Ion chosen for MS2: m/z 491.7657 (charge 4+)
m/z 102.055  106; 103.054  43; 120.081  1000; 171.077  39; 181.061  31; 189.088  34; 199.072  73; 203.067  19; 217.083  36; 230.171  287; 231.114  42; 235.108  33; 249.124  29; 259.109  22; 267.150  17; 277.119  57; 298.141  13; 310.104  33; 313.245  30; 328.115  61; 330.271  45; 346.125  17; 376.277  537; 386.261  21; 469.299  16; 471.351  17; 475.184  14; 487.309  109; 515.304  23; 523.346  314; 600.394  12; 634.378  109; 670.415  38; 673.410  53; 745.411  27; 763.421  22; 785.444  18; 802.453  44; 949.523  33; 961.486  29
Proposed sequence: ESEFEK(+229.16)LSDFFK(+229.16), confident
Modified residues: a TMT 6/10/11-plex tag on K6 and a TMT 6/10/11-plex tag on K12
Molecular formula: C86[13C]8H140N16[15N]2O27
Precursor mass error: -0.4 ppm
Observed mass: 1963.034 Da
Order not fixed by the main ion series: E1-S2, F4-S8
Interpreted peaks:
* 102.06 = a1
* 120.08 = imm F
* 189.09 = a2
* 199.07 = b2-H2O
* 203.07 = int SD
* 217.08 = b2
* 230.17 = cleaved tag
* 249.12 = int EF-CO
* 259.11 = int EF-H2O
* 277.12 = int EF
* 328.12 = b3-H2O
* 346.13 = b3
* 376.28 = y1
* 469.30 = int EK(+229.16)-H2O
* 471.35 = int K(+229.16)L
* 475.18 = b4-H2O
* 487.31 = int EK(+229.16)
* 523.35 = y2
* 600.39 = int EK(+229.16)L
* 634.38 = int FEK(+229.16)
* 670.42 = y3
* 673.41 = int K(+229.16)LSD
* 763.42 = int EFEK(+229.16)
* 785.44 = y4
* 961.49 = b6-H2O

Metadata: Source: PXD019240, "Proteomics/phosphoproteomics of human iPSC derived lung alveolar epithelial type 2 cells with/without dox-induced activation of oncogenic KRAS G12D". Origin (species): Homo sapiens. Peptides were produced with trypsin as the protease. Mass spectrometer: Q Exactive HF-X. These are deconvoluted peaks, so an ion of higher charge, the precursor included, can appear at its 1+ m/z.